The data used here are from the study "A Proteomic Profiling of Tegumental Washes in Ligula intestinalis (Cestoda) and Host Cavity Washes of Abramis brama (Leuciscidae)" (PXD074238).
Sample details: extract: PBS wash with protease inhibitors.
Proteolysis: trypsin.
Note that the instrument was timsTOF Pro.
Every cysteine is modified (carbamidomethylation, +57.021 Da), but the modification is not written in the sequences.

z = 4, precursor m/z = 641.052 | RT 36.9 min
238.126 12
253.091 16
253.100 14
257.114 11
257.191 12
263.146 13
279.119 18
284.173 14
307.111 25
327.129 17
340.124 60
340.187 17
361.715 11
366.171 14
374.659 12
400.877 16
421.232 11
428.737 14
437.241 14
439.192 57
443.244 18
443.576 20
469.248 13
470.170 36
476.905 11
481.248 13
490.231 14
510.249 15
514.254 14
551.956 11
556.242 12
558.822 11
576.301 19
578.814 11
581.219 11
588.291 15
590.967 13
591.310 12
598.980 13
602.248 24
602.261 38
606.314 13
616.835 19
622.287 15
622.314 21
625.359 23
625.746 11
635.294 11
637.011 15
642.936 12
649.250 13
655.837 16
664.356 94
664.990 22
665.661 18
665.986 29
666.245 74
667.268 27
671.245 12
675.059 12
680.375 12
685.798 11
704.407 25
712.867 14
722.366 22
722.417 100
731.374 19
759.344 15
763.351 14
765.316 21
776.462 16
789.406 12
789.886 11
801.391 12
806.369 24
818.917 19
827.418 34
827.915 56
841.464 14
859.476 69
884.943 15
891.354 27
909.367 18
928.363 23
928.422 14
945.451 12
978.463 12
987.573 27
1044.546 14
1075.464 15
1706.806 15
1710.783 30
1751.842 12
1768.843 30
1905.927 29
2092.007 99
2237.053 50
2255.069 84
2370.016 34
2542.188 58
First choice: [Formyl]-MFYVSHDPNDPNEKHPELVHK [80%]; or something unlisted [20%]
Assignments: 253.091 (int(HD)) | 279.119 (a2+) | 284.173 (y2+) | 307.111 (b2+) | 327.129 (int(DPN)) | 340.124 (int(SHD)) | 340.187 (int(PEL)) | 361.715 (y6++) | 421.232 (y7-H2O++) | 439.192 (int(VSHD)) | 443.244 (y11+++) | 443.576 (y11+++ isotope) | 470.170 (b3+) | 551.956 (y14+++) | 558.822 (y9++) | 625.359 (y5+) | 655.837 (y11-NH3++) | 664.356 (y11++) | 664.990 (y17+++) | 667.268 (int(PNDPNE)) | 704.407 (y6-H2O+) | 712.867 (y12-H2O++) | 722.417 (y6+) | 801.391 (y20+++) | 818.917 (y14-NH3++) | 827.418 (y14++) | 827.915 (y14++ isotope) | 841.464 (y7-H2O+) | 859.476 (y7+) | 884.943 (y15++) | 987.573 (y8+) | 1751.842 (y15-NH3+) | 1768.843 (y15+) | 1905.927 (y16+) | 2092.007 (y18+) | 2237.053 (y19-H2O+) | 2255.069 (y19+)